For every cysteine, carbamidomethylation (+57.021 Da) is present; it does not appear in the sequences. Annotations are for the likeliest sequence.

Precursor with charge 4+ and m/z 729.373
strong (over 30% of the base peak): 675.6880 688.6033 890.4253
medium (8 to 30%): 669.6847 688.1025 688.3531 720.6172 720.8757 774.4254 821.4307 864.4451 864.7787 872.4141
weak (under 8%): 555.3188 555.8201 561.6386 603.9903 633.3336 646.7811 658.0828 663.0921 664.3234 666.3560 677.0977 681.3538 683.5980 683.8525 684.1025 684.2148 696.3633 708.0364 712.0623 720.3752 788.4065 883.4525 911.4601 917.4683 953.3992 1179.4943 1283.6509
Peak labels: 890.4253 -> y9, 603.9903 -> b19(3+), 675.6880 -> b21(3+) +SQ, 708.0364 -> b22(3+) +P, 788.4065 -> b25(3+) +PGS, 821.4307 -> b26(3+) +V, 864.4451 -> b27(3+) +E, 883.4525 -> b28(3+) +G, 872.4141 -> y9-18, 864.7787 -> b27(3+) iso1
Candidates:
- HGRGGTVGRGGGPTHIAIQSQPPGSVEGTF, probability 0.60
Observed mass: 2913.463 Da

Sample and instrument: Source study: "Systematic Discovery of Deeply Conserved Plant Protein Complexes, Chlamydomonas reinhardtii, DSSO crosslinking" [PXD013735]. Sampled organism(s): Chlamydomonas reinhardtii. Sample details: run type: fraction series; strain: UTEX 90; material: whole-cell native extract; treatment: DSSO crosslinking (0.5 mM, 1 hour); extract: size exclusion chromatography fraction of native extract; fraction: SEC fraction 14. Peptides were produced with chymotrypsin as the protease. Recorded with CID fragmentation (instrument: Orbitrap Fusion Lumos).